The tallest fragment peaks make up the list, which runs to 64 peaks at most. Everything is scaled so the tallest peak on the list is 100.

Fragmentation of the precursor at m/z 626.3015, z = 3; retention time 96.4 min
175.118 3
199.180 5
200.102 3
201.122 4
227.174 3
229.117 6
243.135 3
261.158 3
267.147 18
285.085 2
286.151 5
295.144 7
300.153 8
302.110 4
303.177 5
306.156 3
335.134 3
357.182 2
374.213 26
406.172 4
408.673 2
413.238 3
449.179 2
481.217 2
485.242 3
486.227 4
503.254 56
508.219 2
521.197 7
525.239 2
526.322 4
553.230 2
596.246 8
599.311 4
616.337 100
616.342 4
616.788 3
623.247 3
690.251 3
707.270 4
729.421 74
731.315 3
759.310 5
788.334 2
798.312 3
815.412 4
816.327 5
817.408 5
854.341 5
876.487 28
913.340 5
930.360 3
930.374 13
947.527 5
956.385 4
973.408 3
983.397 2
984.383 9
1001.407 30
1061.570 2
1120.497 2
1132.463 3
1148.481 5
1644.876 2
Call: FFWDYGNAFLLEAQR, 99%
Modifications: none | Chemical formula: C91H121N21O23 | Error: -6.3 ppm | Matched intensity: 65% | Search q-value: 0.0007 | Protein's organism: Rattus norvegicus | Peptide ends: one end was not made by the enzyme | Order not shown by the fragments: none
Fragment annotation: 175.118 y(1); 199.180 int LL-CO; 200.102 int AQ; 227.174 int LL; 261.158 int FL; 267.147 a(2); 286.151 y(2)-NH3; 295.144 b(2); 302.110 int WD; 303.177 y(2); 335.134 int YGN; 357.182 y(3)-NH3; 374.213 y(3); 406.172 int YGNA; 449.179 int FWD; 481.217 b(3); 485.242 y(4)-H2O; 486.227 y(4)-NH3; 503.254 y(4); 596.246 b(4); 599.311 y(5)-NH3; 616.342 y(5); 729.421 y(6); 731.315 a(5); 759.310 b(5); 788.334 a(6); 798.312 b(6)-H2O; 816.327 b(6); 876.487 y(7); 913.340 b(7)-NH3; 930.374 b(7); 947.527 y(8); 983.397 b(8)-H2O; 984.383 b(8)-NH3; 1001.407 b(8); 1061.570 y(9); 1148.481 b(9)

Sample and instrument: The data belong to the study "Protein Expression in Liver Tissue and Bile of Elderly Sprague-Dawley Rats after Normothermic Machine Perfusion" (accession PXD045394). The origin of the sample is Rattus norvegicus. Conditions of this sample: strain: Sprague-Dawley; material: liver tissue. Digestion enzyme: trypsin. Which instrument? impact II.